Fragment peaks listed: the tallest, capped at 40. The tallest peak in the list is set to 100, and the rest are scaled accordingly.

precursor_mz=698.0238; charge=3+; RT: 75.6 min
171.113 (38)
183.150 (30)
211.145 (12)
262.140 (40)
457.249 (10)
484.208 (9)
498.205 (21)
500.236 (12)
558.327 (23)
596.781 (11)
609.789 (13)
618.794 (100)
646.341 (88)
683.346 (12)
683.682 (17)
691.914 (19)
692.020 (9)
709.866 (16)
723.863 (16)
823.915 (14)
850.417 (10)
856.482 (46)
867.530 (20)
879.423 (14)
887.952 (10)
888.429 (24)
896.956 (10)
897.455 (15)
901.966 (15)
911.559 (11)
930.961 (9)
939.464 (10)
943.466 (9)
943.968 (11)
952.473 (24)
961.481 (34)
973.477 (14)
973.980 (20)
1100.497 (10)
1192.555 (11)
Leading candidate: GIEEQLGTEIKPIPSSIDK plus a calcium ion in place of two protons (+37.947 Da), site not determined [0.40]; else another sequence or form [0.60]
Neutral mass: 2091.050 Da
Assigned peaks: {"171.113": "b2", "183.150": "int. PI-CO", "211.145": "int. PI", "262.140": "y2", "500.236": "int. IEEQ", "609.789": "b11-H2O²⁺", "618.794": "b11²⁺", "646.341": "y6", "683.346": "y12²⁺", "692.020": "precursor-H2O³⁺", "723.863": "b13²⁺", "823.915": "y15-NH3²⁺", "850.417": "b16-H2O²⁺", "856.482": "y8", "887.952": "y16-H2O²⁺", "896.956": "y16²⁺", "897.455": "y16²⁺ isotope", "952.473": "y17-H2O²⁺", "961.481": "y17²⁺", "973.477": "b18²⁺", "973.980": "b18²⁺ isotope"}

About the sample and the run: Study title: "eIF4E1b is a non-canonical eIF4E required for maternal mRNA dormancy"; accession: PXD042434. The sample was obtained from Danio rerio. Protein cleavage by trypsin. Spectra were acquired by HCD fragmentation.